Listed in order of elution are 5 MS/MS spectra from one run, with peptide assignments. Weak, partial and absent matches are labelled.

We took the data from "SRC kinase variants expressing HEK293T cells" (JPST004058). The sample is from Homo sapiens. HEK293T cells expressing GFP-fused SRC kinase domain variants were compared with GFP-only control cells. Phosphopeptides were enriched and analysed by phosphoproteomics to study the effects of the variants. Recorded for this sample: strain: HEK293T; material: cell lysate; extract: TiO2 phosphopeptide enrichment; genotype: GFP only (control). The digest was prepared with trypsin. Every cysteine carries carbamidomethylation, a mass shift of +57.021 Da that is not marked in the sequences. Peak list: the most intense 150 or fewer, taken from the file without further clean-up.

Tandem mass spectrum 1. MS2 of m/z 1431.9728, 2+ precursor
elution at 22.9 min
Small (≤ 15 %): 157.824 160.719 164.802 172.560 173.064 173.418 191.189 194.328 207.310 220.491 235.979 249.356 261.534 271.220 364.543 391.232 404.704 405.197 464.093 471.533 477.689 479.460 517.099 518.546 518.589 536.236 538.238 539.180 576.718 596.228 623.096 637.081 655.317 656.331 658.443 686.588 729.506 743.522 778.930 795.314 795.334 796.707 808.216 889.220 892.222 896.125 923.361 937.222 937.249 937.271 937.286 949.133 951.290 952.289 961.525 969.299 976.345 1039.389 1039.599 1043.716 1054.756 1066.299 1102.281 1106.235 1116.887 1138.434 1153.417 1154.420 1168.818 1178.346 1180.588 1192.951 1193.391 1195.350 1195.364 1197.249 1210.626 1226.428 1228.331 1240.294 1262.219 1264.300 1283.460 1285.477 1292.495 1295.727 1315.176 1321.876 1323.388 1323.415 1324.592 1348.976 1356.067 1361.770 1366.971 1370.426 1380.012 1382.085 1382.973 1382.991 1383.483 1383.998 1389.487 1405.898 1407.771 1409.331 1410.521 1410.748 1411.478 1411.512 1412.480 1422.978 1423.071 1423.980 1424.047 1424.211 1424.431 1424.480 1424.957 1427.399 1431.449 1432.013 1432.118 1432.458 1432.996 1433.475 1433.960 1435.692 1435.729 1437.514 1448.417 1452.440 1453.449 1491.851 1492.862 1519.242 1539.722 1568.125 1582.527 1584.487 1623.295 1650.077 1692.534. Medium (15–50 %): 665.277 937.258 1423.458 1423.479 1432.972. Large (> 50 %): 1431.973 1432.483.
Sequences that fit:
- (pyro)-QDNDT(ph)GNEEQEEEEDDEEEMEEK	0.99
Calculated monoisotopic mass: 2861.9342 Da | Explained intensity: 32% | Neutral mass: 2861.931 Da | Order not shown by the fragments: Q1-N7, Q10-E11, E21-K23
Peak assignments:
- y3, 405.197
- y4, 536.236
- b5-H3PO4, 539.180
- y5, 665.277
- b7, 808.216
- y7, 923.361
- b8, 937.258
- b9, 1066.299
- y9, 1153.417
- b11, 1323.388
- prec-H3PO4(2+), 1382.991
- prec-H3PO4(2+) M+1, 1383.483
- y11, 1411.512
- prec-H2O(2+), 1422.978
- prec-NH3(2+), 1423.458
- prec-H2O(2+) M+1, 1423.479
- prec-H2O(2+) M+2, 1423.980
- prec(2+), 1431.973
- b12, 1452.440
- b12 M+1, 1453.449
- b14-H2O, 1692.534

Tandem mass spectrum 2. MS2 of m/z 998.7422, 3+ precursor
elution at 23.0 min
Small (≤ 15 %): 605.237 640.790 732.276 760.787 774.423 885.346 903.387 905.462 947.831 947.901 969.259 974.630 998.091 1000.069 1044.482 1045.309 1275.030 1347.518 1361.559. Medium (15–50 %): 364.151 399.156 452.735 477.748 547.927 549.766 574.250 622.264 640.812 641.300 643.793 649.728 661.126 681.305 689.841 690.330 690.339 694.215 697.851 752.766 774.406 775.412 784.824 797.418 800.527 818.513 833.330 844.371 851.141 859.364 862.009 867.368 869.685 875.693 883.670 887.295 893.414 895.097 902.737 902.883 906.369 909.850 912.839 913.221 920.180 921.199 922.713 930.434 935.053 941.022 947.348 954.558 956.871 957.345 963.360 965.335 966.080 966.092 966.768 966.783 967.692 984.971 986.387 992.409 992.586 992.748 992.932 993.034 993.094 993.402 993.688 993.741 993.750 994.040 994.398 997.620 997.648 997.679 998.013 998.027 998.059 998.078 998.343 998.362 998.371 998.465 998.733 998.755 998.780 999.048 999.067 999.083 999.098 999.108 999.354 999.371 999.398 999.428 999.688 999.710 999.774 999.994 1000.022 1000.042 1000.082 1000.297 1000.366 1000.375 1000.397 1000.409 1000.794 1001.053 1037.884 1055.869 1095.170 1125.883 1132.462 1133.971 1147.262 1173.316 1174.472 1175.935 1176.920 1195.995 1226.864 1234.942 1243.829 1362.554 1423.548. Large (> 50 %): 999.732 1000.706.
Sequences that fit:
- SAGCGGGGGAGGGGGSSSGGGSPQS(ph)YEELQTQR	0.20
- SAGCGGGGGAGGGGGSSSGGGSPQSY(ph)EELQTQR	0.15
- DRTCEERPAEDGSDEEDPDSMEAPTR	0.10
- SAGCGGGGGAGGGGGSSSGGGS(ph)PQSYEELQTQR	0.10
- another sequence or form	0.45
Neutral mass: 2993.205 Da
Peak assignments for the leading candidate:
- b10, 732.276
- y6, 774.406
- prec-H3PO4(3+), 966.080
- prec(3+), 998.733
- y25(2+), 1195.995
- y10, 1361.559
- y10 M+1, 1362.554

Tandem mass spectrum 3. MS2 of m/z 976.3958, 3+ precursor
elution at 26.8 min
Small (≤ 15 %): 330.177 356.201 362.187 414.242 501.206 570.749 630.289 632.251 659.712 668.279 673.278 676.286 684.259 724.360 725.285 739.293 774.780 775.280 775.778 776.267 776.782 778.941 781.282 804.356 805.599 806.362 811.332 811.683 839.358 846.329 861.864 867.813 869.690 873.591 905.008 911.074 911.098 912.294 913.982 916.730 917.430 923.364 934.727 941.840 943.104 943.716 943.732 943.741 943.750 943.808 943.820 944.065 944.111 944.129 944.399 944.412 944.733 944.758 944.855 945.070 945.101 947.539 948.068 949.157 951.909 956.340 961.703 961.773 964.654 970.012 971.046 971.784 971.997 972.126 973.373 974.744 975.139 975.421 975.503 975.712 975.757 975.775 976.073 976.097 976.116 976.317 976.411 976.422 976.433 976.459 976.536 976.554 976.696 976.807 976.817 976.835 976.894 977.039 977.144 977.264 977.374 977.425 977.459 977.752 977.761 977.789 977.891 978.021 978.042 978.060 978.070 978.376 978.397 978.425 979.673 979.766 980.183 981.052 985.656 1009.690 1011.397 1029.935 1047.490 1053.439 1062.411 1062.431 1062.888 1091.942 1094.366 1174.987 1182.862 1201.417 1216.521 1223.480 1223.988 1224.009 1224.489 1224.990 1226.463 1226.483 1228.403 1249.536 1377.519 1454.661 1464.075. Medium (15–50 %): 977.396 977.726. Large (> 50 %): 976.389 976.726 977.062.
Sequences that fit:
- RGAAS(ph)QARGS(ph)DSEDGEFEIQAEDDAR	0.35
- RGAAS(ph)QARGSDS(ph)EDGEFEIQAEDDAR	0.25
- RGAASQARGS(ph)DS(ph)EDGEFEIQAEDDAR	0.25
Localization is not certain.
Neutral mass: 2926.166 Da
Peak assignments for the leading candidate:
- b4, 356.201
- b13-H3PO4(2+), 668.279
- y6, 676.286
- y13-NH3(2+), 739.293
- b14(2+), 774.780
- b14(2+) M+1, 775.280
- b14(2+) M+2, 775.778
- y7, 804.356
- b16(2+), 867.813
- y8, 917.430
- prec-H3PO4(3+), 943.732
- prec(3+), 976.389
- b19(2+), 1062.411
- b22(2+), 1226.483
- y25-NH3(2+), 1377.519
- prec(2+), 1464.075

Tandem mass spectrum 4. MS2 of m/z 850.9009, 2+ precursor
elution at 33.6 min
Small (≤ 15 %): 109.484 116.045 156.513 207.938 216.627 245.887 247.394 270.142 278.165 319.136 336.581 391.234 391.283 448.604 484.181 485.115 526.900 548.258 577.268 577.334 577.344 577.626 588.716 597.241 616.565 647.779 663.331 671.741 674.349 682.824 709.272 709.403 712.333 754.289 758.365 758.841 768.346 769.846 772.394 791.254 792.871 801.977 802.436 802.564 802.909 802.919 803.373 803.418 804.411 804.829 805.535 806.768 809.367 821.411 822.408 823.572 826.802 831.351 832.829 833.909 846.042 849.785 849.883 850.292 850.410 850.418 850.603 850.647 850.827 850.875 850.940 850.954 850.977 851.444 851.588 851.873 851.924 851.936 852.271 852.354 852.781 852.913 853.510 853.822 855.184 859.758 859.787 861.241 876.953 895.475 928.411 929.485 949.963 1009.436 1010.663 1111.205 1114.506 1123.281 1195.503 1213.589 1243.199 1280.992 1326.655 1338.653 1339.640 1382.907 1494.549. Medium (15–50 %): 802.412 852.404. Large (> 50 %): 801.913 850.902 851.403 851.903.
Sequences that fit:
- S(ph)VSQERLEDSVLMK	0.60
- SVS(ph)QERLEDSVLMK	0.25
Localization is not certain.
Neutral mass: 1699.787 Da
Peak assignments for the leading candidate:
- y3, 391.234
- y5, 577.334
- b10-H2O(2+), 597.241
- b12-H3PO4(2+), 663.331
- y11(2+), 674.349
- b12(2+), 712.333
- prec-H3PO4(2+), 801.913
- prec-H3PO4(2+) M+1, 802.412
- prec-H3PO4(2+) M+2, 802.909
- y7, 821.411
- prec(2+), 850.902
- b8, 1009.436

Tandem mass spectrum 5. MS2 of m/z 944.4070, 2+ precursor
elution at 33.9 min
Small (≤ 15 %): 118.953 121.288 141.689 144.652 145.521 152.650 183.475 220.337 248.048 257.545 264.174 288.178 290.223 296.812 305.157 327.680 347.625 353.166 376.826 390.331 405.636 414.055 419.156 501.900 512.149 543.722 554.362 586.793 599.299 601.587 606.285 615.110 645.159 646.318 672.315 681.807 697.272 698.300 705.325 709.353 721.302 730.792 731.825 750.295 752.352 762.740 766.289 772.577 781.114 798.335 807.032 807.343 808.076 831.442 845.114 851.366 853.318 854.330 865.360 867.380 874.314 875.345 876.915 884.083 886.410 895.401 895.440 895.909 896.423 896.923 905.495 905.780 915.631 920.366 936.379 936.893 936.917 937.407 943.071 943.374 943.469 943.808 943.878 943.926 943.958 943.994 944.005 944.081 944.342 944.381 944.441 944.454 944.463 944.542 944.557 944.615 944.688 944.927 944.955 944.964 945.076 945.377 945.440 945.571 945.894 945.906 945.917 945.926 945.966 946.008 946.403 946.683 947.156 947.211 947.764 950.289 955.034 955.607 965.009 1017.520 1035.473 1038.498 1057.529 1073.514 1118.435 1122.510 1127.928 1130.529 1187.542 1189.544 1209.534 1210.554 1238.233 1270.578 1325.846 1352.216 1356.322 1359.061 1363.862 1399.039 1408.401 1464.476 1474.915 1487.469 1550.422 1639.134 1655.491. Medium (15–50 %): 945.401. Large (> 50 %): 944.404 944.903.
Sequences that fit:
- HS(ph)GGFLSSPADFSQENK	0.90
Calculated monoisotopic mass: 1886.7836 Da | Explained intensity: 4% | Neutral mass: 1886.799 Da | Order not shown by the fragments: H1-L6, P9-A10, F12-K17
Peak assignments:
- y6, 752.352
- b7, 766.289
- b8, 853.318
- y7, 867.380
- prec-H3PO4(2+), 895.401
- prec-H3PO4(2+) M+1, 895.909
- y9, 1035.473
- b11-H2O, 1118.435
- y10, 1122.510
- y11, 1209.534